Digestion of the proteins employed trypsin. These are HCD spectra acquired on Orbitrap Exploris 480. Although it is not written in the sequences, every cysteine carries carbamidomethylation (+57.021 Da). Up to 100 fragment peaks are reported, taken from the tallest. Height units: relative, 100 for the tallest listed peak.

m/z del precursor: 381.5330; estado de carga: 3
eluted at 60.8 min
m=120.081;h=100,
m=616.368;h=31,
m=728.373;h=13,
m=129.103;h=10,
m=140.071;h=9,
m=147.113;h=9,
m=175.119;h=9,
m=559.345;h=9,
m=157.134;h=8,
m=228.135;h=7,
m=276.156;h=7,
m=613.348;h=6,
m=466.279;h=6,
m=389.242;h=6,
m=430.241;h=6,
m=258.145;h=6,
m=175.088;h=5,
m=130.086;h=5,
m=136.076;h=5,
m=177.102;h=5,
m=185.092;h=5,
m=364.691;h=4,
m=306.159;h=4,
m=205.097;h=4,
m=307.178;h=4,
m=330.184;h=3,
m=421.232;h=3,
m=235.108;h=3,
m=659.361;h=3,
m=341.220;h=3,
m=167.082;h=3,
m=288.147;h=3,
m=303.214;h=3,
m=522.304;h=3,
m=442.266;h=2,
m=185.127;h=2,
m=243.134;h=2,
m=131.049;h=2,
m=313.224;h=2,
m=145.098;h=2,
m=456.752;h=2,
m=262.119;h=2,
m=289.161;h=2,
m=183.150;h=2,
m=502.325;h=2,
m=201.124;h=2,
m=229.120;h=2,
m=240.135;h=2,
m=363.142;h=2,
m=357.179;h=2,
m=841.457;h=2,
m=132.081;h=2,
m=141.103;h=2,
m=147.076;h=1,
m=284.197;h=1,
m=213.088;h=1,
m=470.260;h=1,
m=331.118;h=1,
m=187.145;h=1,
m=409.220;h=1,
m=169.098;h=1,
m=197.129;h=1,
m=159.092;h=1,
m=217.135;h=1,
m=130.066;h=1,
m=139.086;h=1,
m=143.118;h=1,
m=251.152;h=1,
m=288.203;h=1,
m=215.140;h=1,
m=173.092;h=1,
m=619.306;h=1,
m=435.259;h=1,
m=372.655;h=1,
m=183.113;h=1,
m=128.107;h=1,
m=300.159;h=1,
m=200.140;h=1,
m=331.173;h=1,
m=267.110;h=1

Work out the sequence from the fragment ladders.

Charge 3+ and m/z 381.5330 put the neutral mass of the precursor at 1141.577 Da.

y ladder, read from the C-terminal end, beginning with water plus a proton (19.018):
y1 175.119: +156.101 = R
y2 303.214: +128.095 = K
y3 466.279: +163.065 = Y
y4 613.348: +147.069 = F
y5 728.373: +115.025 = D
y6 841.457: +113.084 = L/I
Last y ion to whole peptide (MH+): 301.13 = a gap that this step does not resolve

What the steps support is [301.13 Da]LDFYKR; they leave the rest open. Leu and Ile weigh the same, so both are written L.

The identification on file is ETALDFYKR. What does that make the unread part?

301.13 Da is ETA, whose residues add up to 301.127.
The whole peptide comes to 1141.577 Da, against 1141.577 measured.

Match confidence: 99%
Fragment assignments: 120.081: imm. F, 728.373: y5, 175.119: y1, 157.134: internal AL-CO, 613.348: y4, 466.279: y3, 136.076: imm. Y, 364.691: y5 2+, 307.178: y4 2+, 421.232: y6 2+, 303.214: y2, 185.127: internal AL, 145.098: internal TA-CO, 456.752: y7 2+, 201.124: internal LD-CO, 229.120: internal LD, 841.457: y6, 213.088: b2-H2O, 173.092: internal TA
Another precursor seems to contribute: FGGLLEK/2 at m/z 382.22, with 147.113: y1, 205.097: b2, 262.119: b3, 276.156: y2, 389.242: y3, 502.325: y4, 559.345: y5, 616.368: y6